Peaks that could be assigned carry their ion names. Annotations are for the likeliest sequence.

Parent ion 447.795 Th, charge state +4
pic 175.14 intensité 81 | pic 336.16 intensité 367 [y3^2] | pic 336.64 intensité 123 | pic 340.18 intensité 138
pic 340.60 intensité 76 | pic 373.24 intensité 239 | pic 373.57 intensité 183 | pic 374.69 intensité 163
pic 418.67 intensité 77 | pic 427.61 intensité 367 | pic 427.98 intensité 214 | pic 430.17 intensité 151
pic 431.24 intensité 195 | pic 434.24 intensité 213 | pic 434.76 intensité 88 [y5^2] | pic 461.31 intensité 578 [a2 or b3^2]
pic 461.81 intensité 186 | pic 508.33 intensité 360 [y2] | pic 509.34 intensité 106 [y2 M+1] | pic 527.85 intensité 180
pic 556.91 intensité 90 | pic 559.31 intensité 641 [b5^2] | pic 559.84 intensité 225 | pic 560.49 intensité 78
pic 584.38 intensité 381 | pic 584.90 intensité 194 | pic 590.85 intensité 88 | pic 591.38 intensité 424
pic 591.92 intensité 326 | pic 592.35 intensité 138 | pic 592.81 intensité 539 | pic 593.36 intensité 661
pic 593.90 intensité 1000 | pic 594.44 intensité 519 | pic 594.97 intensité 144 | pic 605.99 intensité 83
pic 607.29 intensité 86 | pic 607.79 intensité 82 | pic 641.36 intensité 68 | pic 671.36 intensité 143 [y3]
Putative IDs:
1) [+304.2071]-ALK[+304.2071]PVYGK[+304.2071] [high, 90%]
Molecular formula: C66[13C]21H145N13[15N]6O19; Theoretical neutral mass: 1787.1491 Da; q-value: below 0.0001

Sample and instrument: Sample organism: Streptomyces formicae. Sample conditions: material: whole-cell biomass; medium: SFM agar; time: 5 days growth. Protein cleavage by trypsin. Run on Orbitrap Eclipse, fragmented with CID. Fragment tolerance: 0.5 m/z.